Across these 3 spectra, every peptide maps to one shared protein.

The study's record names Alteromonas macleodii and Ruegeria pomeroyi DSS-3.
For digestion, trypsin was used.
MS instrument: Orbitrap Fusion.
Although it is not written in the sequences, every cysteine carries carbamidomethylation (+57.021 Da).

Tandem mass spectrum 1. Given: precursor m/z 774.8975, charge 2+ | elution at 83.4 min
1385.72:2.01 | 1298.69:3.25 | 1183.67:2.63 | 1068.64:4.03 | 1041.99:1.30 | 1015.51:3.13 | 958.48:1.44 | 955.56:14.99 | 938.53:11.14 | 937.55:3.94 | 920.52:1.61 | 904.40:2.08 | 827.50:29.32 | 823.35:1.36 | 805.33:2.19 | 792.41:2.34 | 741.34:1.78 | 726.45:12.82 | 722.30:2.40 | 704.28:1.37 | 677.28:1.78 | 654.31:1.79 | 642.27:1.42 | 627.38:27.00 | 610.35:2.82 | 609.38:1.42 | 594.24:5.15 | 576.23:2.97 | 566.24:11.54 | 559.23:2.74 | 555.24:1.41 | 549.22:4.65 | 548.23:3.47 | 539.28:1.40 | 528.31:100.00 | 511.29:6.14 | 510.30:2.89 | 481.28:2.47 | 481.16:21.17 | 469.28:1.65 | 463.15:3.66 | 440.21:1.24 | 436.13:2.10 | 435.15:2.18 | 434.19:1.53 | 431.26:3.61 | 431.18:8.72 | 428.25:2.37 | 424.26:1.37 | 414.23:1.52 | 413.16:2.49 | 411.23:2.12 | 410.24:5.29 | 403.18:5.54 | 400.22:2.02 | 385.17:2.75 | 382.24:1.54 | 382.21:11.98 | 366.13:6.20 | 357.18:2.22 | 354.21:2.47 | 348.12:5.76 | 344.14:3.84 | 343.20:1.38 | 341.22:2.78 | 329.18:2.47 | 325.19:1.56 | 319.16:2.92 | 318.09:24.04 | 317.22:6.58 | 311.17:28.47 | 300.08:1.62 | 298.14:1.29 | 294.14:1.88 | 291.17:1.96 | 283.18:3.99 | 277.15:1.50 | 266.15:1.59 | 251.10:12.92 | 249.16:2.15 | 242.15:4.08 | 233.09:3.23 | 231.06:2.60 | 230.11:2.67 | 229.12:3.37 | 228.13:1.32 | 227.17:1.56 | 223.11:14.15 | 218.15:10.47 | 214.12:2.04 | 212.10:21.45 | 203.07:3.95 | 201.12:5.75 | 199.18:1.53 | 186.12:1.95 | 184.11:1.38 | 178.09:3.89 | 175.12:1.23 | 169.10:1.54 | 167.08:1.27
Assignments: 218.15: y2 | 317.22: y3 | 431.26: y4 | 528.31: y5 | 627.38: y6 | 726.45: y7 | 827.50: y8 | 955.56: y9 | 1068.64: y10 | 1183.67: y11 | 1298.69: y12 | 1385.72: y13 | 251.10: b2 | 366.13: b3 | 481.16: b4 | 594.24: b5 | 722.30: b6 | 823.35: b7 | 201.12: y2-NH3 | 414.23: y4-NH3 | 511.29: y5-NH3 | 610.35: y6-NH3 | 937.55: y9-H2O | 938.53: y9-NH3 | 469.28: y9-H2O++ | 233.09: b2-H2O | 348.12: b3-H2O | 463.15: b4-H2O | 576.23: b5-H2O | 704.28: b6-H2O | 805.33: b7-H2O | 904.40: b8-H2O | 223.11: a2 | 566.24: a5 | 184.11: int. PN-CO | 186.12: int. NV-CO | 203.07: int. SD | 212.10: int. PN | 214.12: int. NV | 229.12: int. DL | 230.11: int. QT | 231.06: int. DD | 242.15: int. LQ | 300.08: int. SDD-H2O | 311.17: int. VPN | 318.09: int. SDD | 325.19: int. LQT-H2O | 329.18: int. QTV | 343.20: int. LQT | 344.14: int. DDL | 357.18: int. DLQ | 382.21: int. PNVA | 410.24: int. VVPN | 428.25: int. QTVV | 431.18: int. SDDL
Peptide call: YSDDLQTVVPNVAK
Match probability: 99%

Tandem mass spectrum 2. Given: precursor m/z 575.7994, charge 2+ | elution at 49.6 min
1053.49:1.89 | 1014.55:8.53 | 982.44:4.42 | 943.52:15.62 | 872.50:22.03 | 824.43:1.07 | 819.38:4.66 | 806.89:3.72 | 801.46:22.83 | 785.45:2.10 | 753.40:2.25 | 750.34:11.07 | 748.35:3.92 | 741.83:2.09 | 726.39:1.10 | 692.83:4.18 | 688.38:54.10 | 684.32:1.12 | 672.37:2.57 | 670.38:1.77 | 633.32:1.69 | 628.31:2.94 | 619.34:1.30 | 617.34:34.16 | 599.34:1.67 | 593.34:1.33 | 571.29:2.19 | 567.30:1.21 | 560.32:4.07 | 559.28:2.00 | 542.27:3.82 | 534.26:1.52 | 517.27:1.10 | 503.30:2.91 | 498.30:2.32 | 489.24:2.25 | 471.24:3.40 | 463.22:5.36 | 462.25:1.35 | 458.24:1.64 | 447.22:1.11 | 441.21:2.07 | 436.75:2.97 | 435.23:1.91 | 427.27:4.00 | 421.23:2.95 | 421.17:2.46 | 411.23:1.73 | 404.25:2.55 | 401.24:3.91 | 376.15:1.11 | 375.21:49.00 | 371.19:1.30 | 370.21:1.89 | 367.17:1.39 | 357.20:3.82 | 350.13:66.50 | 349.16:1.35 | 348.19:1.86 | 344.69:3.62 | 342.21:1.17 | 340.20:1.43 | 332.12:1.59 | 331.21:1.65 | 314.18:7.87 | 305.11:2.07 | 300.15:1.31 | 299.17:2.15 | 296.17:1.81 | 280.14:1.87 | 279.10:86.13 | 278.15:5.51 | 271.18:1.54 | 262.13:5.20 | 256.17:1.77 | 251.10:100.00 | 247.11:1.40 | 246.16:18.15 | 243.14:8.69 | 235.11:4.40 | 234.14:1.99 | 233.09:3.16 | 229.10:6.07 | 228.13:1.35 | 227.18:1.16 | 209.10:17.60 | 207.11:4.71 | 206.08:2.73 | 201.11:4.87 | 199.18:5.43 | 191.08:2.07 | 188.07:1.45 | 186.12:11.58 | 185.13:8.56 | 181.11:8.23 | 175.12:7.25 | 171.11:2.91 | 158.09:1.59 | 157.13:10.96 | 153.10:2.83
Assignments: 278.15: y2 | 375.21: y3 | 503.30: y4 | 617.34: y6 | 688.38: y7 | 344.69: y7++ | 801.46: y8 | 401.24: y8++ | 872.50: y9 | 436.75: y9++ | 279.10: b2 | 350.13: b3 | 463.22: b4 | 534.26: b5 | 357.20: y3-H2O | 332.12: b3-H2O | 251.10: a2 | 435.23: a4 | 157.13: int. AL-CO | 185.13: int. AL | 186.12: int. GK | 201.11: int. PM-CO | 207.11: int. YA-CO | 229.10: int. PM | 235.11: int. YA | 243.14: int. GGK | 256.17: int. ALA | 299.17: int. LAGG | 314.18: int. AGGK | 340.20: int. GGKP | 348.19: int. YAL
Peptide call: DYALAGGKPMK
Match probability: 99%
Further peaks fit a co-eluting peptide: VAYADNDGISK/2 at m/z 576.78, with 171.11: b2 | 234.14: y2 | 404.25: y4 | 633.32: y6 | 819.38: y8 | 982.44: y9 | 1053.49: y10

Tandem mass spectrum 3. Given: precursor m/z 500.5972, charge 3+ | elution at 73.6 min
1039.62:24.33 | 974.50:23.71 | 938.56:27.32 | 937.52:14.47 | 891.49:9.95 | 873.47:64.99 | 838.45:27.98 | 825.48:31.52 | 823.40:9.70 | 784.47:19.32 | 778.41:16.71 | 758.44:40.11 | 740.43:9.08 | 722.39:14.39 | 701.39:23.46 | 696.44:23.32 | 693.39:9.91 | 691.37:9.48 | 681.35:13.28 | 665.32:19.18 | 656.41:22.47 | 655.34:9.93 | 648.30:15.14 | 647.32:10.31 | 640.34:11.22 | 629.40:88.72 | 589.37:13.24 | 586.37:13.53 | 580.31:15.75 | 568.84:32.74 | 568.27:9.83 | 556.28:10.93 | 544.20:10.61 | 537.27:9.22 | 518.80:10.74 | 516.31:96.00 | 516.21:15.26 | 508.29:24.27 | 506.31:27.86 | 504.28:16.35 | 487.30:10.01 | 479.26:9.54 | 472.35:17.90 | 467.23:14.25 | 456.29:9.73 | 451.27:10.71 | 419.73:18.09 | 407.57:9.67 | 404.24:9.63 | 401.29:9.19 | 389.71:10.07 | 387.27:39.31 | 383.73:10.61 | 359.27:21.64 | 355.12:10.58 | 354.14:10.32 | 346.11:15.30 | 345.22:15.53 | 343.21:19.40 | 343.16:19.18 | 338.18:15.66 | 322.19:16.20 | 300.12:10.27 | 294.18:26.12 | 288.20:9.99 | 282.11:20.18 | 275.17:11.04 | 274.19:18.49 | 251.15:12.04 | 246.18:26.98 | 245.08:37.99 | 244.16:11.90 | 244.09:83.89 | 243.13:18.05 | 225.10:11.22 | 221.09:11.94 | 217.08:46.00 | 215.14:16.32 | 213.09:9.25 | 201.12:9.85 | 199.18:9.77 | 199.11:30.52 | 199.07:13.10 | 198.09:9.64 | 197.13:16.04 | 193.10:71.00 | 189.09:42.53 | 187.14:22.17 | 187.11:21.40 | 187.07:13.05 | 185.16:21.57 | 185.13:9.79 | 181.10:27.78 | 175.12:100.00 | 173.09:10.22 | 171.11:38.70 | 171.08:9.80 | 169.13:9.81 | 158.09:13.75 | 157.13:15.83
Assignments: 246.18: y2 | 359.27: y3 | 472.35: y4 | 696.44: y6 | 825.48: y7 | 938.56: y8 | 1039.62: y9 | 568.84: y10++ | 217.08: b2 | 404.24: y7-H2O++ | 199.07: b2-H2O | 300.12: b3-CH4SO | 346.11: b3-H2O | 544.20: b5-H2O | 189.09: a2 | 479.26: precursor-CH4SO+++
Peptide call: DTM[Oxidation]PTLESHILVK
Match probability: 99%
Further peaks fit a co-eluting peptide: GYDQVVHDVAIQR/3 at m/z 500.59, with 175.12: y1 | 221.09: b2 | 487.30: y4 | 586.37: y5 | 701.39: y6 | 838.45: y7 | 937.52: y8

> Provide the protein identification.
Oligopeptide ABC transporter, periplasmic oligopeptide-binding protein (SPO0706, Q5LVJ5, Ruegeria pomeroyi).

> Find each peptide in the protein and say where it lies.
YSDDLQTVVPNVAK (128-141), DYALAGGKPMK (192-202), DTMPTLESHILVK (296-308).

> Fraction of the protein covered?
Of 679 residues, they cover 38 (6%).